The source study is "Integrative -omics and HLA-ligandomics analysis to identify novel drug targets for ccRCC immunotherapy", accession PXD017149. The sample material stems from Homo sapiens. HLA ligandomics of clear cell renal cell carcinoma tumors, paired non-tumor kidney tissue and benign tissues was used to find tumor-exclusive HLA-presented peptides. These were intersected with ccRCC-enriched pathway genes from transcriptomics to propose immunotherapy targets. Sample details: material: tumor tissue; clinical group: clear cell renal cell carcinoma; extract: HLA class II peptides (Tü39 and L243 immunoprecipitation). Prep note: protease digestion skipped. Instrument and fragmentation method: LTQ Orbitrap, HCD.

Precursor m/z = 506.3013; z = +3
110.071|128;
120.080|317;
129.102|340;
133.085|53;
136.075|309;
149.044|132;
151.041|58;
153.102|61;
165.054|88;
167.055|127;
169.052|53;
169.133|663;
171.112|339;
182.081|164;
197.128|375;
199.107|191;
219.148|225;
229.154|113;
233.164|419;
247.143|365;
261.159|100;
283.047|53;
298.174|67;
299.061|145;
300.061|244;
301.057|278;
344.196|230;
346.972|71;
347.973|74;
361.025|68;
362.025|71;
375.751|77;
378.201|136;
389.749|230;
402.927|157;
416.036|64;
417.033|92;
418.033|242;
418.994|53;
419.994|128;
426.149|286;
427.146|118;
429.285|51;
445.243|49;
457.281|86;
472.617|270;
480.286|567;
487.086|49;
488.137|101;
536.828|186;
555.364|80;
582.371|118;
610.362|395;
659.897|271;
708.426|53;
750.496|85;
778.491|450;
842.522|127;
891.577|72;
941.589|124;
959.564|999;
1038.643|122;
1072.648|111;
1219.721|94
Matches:
  TPVFIPLRSKPVY (99%)
PTMs: none
Monoisotopic mass: 1515.8813 Da
Precursor mass error: +0.5 ppm
Species: Homo sapiens
Order not shown by the fragments: P6-K10, P11-V12
Peak labels: {"y1": 182.08, "y3": 378.20, "y8": 959.56, "y8^2+": 480.29, "y9": 1072.65, "y9^2+": 536.83, "y10": 1219.72, "y10^2+": 610.36, "y11^2+": 659.90, "y12^2+": 708.43, "y12^3+": 472.62, "b2": 199.11, "b3": 298.17, "b4": 445.24, "a2": 171.11, "internal PVF": 344.20, "internal PVFI": 457.28, "internal PLRSK": 582.37, "imm. F": 120.08, "imm. Y": 136.08}